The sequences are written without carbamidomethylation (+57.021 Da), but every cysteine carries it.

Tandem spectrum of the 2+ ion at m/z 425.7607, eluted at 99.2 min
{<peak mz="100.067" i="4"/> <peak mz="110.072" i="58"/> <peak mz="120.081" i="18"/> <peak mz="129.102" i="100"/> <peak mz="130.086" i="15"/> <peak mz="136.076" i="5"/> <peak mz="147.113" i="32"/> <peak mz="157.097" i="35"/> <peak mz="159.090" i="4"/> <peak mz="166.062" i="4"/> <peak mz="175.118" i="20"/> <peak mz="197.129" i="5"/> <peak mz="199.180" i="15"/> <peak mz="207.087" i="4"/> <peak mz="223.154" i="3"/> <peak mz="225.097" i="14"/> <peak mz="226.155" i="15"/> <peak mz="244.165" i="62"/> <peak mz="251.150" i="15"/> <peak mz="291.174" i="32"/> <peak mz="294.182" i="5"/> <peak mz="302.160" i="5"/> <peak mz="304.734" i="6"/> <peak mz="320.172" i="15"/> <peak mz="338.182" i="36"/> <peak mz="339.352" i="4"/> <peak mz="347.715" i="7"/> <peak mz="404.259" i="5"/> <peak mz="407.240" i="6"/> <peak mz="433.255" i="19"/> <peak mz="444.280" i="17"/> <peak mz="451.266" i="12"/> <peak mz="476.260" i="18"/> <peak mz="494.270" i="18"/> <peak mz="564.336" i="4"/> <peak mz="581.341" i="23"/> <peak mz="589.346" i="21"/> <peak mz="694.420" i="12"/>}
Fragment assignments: 129.102 -> a1, 244.165 -> y2, 110.072 -> imm H, 338.182 -> LHS internal, 157.097 -> b1, 291.174 -> y5²⁺, 147.113 -> y1, 581.341 -> y5, 589.346 -> b5-H2O, 476.260 -> b4-H2O, 494.270 -> b4, 444.280 -> y4, 130.086 -> y1-NH3, 320.172 -> LHS-H2O internal, 251.150 -> LH internal, 226.155 -> y2-H2O, 225.097 -> HS internal, 694.420 -> y6, 451.266 -> LHSI internal, 347.715 -> y6²⁺, 407.240 -> b3, 207.087 -> HS-H2O internal, 223.154 -> LH-CO internal
Proposed sequence: (carb)-ILHSIPK (0.90)
PTMs: carbamylation on the N-terminus | Calculated mass: 849.5072 Da | Mass error: -0.5 ppm | Intensity explained: 82% | Bond coverage: 6 of 6 | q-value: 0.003 | Observed mass: 849.507 Da | Stretches of unproven order: none

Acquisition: The peptides come from proteins digested with trypsin. These spectra were measured on Q Exactive.